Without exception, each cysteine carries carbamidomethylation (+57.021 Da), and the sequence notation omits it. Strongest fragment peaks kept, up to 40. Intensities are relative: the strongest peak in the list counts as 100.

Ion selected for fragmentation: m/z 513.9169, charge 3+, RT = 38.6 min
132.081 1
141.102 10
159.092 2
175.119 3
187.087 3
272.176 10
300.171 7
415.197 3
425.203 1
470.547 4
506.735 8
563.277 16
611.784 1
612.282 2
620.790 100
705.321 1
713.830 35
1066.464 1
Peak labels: {"imm(W)": 159.092, "y1": 175.119, "a2": 272.176, "b2": 300.171, "b3": 415.197, "y7^2": 425.203, "y8^2": 506.735, "y9^2": 563.277, "y10-18^2": 611.784, "y10-17^2": 612.282, "y10^2": 620.790, "y11-17^2": 705.321, "y11^2": 713.830}
First choice: LWDLYCVSGRDR (prob. 99%)
PTMs: only the fixed ones; Cleavages seen: 6 of 11; Observed mass: 1538.729 Da; Order not fixed by the main ion series: C6-D11

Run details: Sample conditions: run type: standard. These are HCD spectra. Sample: chemically synthesised peptides.